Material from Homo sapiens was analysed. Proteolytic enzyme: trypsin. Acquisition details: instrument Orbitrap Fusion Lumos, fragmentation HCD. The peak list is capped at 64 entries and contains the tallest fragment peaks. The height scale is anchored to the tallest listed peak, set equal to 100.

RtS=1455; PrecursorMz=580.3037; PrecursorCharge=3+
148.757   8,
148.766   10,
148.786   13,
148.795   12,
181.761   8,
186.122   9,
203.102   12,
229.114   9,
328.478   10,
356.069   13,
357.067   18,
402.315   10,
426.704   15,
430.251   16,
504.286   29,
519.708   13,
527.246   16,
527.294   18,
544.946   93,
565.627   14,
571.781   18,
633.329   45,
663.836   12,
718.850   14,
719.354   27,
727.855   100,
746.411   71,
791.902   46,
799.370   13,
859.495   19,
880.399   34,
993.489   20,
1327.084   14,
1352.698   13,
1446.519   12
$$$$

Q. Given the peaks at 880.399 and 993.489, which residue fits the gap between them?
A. Gap: 113.090 | Match: leucine or isoleucine (L/I) | Residue mass: 113.084

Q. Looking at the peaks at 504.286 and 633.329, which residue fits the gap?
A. A difference of 129.043 is observed; it matches glutamate (E), residue mass 129.043.

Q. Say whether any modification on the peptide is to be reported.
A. Yes, it bears carbamidomethylation on the N-terminus.

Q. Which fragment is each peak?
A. 504.29: y4 | 633.33: y5 | 746.41: y6 | 859.50: y7 | 430.25: y7²⁺ | 727.86: y12²⁺ | 791.90: y13²⁺ | 880.40: b7 | 993.49: b8 | 718.85: b12²⁺

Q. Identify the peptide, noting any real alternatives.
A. (cam)-VKEESSYILESNRK
ID confidence: 85%

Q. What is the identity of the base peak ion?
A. The ion y12²⁺ accounts for m/z 727.855: the last 12 residues (EESSYILESNRK), charge 2+.